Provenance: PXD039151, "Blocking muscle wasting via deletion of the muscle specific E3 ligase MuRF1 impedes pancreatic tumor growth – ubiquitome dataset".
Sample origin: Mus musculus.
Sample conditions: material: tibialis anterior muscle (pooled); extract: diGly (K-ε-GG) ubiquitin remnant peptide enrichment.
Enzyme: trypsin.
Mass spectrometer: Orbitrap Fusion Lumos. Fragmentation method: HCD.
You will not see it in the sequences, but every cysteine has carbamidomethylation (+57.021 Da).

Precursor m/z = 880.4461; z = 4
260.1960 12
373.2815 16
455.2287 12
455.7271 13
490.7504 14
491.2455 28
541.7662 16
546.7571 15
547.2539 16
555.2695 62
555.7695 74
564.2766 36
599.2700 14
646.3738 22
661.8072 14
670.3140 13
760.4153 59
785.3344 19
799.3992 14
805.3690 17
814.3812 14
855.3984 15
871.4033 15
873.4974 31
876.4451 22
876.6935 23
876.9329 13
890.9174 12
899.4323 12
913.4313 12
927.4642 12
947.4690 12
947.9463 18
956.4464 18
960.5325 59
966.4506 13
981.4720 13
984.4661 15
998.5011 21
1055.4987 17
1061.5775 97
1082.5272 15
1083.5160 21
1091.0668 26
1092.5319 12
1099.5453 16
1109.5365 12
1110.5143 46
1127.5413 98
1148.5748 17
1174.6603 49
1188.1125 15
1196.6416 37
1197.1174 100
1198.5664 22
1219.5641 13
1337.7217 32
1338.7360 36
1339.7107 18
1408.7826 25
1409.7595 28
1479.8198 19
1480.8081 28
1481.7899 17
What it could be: {"QKQREEQAEPDGTEVADKAAYLTSLNSADLLK": 0.99}
Mods: none | Chemical formula: C149H244N42O56 | Intensity explained: 62% | Backbone bonds with an ion: 17 of 31 | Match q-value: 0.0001
Peak annotations:
1127.5413: b9
1061.5775: y10
555.7695: b9-NH3(2+)
555.2695: b9-H2O(2+)
760.4153: y7
960.5325: y9
1174.6603: y11
1110.5143: b9-NH3
1338.7360: y12 iso1
564.2766: b9(2+)
1337.7217: y12
873.4974: y8
491.2455: b8-NH3(2+)
1408.7826: y13
646.3738: y6
998.5011: b8
1479.8198: y14
956.4464: b17(2+)
805.3690: b14-NH3(2+)
1099.5453: a9
373.2815: y3
1188.1125: y23-NH3(2+)
1082.5272: b20-H2O(2+)
490.7504: b8-H2O(2+)
799.3992: b6
661.8072: b11-NH3(2+)
981.4720: b8-NH3
455.7271: b7-NH3(2+)
670.3140: b11(2+)
455.2287: b7-H2O(2+)
1109.5365: b9-H2O
260.1960: y2
927.4642: b7